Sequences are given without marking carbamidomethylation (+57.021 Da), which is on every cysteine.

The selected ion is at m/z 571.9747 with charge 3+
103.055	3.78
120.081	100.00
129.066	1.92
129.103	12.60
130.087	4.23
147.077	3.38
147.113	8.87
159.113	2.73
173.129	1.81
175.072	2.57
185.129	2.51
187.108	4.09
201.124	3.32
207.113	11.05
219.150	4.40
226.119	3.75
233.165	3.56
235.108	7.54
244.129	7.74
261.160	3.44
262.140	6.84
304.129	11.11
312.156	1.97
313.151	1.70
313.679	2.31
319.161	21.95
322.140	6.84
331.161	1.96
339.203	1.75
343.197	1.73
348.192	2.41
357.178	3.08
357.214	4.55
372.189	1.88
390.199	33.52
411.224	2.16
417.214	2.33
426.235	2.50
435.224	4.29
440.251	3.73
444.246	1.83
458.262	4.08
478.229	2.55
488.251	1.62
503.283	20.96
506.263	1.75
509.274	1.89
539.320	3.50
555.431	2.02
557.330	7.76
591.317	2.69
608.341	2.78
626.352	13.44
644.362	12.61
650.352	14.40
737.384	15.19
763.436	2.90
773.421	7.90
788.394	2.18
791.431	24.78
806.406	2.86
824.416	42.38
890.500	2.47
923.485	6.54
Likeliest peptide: KDITVSFVSSFLAGDK - secure
Modifications: none | Chemical formula: C78H124N18O25 | Calculated monoisotopic mass: 1712.8985 Da | Share of listed intensity explained: 92% | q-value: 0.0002 | Precursor neutral mass: 1712.902 Da | Order not fixed by the main ion series: K1-D2
Annotation:
120.081 → F immonium
129.066 → internal-AG
129.103 → y1-H2O+
130.087 → y1-NH3+
147.077 → internal-SS-CO
147.113 → y1+
159.113 → internal-VS-CO
173.129 → internal-TV-CO
175.072 → internal-SS
185.129 → internal-LA
187.108 → internal-VS
201.124 → internal-TV
207.113 → internal-SF-CO
226.119 → b2-H2O+
233.165 → internal-FL-CO
235.108 → internal-SF
244.129 → b2+
261.160 → internal-FL
262.140 → y2+
304.129 → internal-SSF-H2O
313.679 → b6-H2O++
319.161 → y3+
322.140 → internal-SSF
339.203 → b3-H2O+
348.192 → internal-SFL
357.178 → internal-LAGD
357.214 → b3+
372.189 → y4-H2O+
390.199 → y4+
435.224 → internal-TVSF
440.251 → b4-H2O+
458.262 → b4+
503.283 → y5+
539.320 → b5-H2O+
557.330 → b5+
626.352 → b6-H2O+
644.362 → b6+
650.352 → y6+
737.384 → y7+
763.436 → a7+
773.421 → b7-H2O+
791.431 → b7+
806.406 → y8-H2O+
824.416 → y8+
890.500 → b8+
923.485 → y9+

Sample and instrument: The biological material was derived from Macrostomum lignano. Sample details: strain: DV1; material: tail tissue; extract: deglycosylated. Proteins were cut into peptides with Lys-N. Mass spectrometer Q Exactive, fragmentation HCD.